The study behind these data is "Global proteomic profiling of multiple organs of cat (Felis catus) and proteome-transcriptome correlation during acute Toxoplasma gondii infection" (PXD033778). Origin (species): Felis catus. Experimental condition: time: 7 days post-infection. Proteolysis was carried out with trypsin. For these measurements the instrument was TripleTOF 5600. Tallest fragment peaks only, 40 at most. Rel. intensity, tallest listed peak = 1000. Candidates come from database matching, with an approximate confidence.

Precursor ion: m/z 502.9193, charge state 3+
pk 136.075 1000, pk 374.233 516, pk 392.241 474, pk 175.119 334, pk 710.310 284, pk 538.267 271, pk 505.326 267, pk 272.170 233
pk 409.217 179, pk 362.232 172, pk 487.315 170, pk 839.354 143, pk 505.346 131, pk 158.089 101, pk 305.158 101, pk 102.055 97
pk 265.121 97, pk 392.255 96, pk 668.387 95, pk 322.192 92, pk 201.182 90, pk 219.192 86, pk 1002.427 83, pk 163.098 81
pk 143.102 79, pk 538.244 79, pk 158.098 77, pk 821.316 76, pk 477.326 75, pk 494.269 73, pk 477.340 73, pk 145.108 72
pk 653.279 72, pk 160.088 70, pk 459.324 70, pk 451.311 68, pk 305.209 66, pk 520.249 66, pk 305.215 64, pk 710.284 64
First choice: [+304.2054]-SIYEGDESFR
Est. probability: 90%
Runners-up: none
Modifications: an iTRAQ 8-plex tag on the N-terminus | Chemical formula: C59[13C]7H99N16[15N]O23 | Theoretical neutral mass: 1505.7305 Da | Share of listed intensity explained: 60% | Organism: Felis catus | Neutral mass: 1505.736 Da | Residues whose order the peaks leave open: none
Fragment annotation: 136.075 -> Y immonium, 392.241 -> b1, 175.119 -> y1, 710.310 -> y6, 538.267 -> y4, 505.326 -> b2, 409.217 -> y3, 487.315 -> b2-18, 839.354 -> y7, 305.158 -> y2-17, 102.055 -> E immonium, 668.387 -> b3, 322.192 -> y2, 1002.427 -> y8, 477.340 -> a2, 653.279 -> y5, 520.249 -> y4-18